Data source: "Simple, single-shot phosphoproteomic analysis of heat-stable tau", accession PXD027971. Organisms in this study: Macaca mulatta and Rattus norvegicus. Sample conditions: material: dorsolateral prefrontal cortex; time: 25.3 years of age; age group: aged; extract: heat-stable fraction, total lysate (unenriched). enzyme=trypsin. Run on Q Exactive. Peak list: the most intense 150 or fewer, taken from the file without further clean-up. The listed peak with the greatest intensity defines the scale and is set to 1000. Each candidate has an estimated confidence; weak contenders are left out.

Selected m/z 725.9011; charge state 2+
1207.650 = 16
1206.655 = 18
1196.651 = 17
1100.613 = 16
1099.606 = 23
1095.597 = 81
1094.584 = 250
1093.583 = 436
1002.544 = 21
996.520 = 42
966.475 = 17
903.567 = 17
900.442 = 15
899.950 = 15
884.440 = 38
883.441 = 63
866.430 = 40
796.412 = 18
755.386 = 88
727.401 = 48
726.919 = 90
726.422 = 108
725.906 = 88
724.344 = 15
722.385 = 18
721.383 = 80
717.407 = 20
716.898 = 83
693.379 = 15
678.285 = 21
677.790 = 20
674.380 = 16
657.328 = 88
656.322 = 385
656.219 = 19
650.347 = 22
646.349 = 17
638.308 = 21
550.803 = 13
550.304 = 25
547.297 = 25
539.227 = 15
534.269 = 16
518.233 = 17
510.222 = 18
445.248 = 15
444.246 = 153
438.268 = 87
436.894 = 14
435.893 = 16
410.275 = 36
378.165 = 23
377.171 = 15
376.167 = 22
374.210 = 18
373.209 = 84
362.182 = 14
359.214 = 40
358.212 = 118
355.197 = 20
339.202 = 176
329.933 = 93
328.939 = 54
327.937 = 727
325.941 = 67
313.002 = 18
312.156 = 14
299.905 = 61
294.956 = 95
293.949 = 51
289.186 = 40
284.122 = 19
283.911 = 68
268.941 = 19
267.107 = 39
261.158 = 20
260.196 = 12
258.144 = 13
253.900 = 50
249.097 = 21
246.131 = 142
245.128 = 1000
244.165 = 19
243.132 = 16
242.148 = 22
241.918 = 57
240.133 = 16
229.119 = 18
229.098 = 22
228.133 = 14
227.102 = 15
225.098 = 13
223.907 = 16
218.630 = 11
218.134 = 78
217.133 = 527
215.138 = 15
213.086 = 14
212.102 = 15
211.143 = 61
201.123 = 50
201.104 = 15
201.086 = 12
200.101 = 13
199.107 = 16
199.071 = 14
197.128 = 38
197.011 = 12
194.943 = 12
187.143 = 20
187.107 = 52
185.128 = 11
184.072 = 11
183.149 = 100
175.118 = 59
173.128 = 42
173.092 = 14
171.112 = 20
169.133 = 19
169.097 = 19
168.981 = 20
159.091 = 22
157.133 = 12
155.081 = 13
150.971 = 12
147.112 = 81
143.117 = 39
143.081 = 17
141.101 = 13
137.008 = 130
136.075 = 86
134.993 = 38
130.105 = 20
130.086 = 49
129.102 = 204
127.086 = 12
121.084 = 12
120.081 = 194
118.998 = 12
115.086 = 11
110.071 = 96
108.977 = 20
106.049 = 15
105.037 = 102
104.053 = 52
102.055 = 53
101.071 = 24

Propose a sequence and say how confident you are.
PFIPLQVPDAPEK
How sure: near certain, 99%

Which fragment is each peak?
b2: 245.128
a2: 217.133
y10: 1093.583
y6: 656.322
y10 isotope: 1094.584
y1-H2O: 129.102
imm F: 120.081
int PLQ: 339.202
y4: 444.246
b2 isotope: 246.131
b3: 358.212
int IP-CO: 183.149
y7: 755.386
y6 isotope: 657.328
int PLQV: 438.268
y3: 373.209
p-H2O^2+: 716.898
y1: 147.112
y10 2nd isotope: 1095.597
a2 isotope: 218.134
y8: 883.441
int IP: 211.143
imm E: 102.055
y1-NH3: 130.086
y9: 996.520
b3 isotope: 359.214
y8-NH3: 866.430
int VP: 197.128
y8 isotope: 884.440
y10^2+: 547.297
imm Q: 101.071
int LQ: 242.148
int PLQVPD: 650.347
y6-H2O: 638.308
y3-H2O: 355.197
int FI: 261.158
y1-H2O isotope: 130.105
int PDA: 284.122
int AP: 169.097
int VP-CO: 169.133
y3 isotope: 374.210
y11: 1206.655
int PE-CO: 199.107
y11 isotope: 1207.650
y4 isotope: 445.248
int PE: 227.102
int QV: 228.133
int PD: 213.086
int VPD: 312.156
y2-H2O: 258.144
int AP-CO: 141.101
imm F isotope: 121.084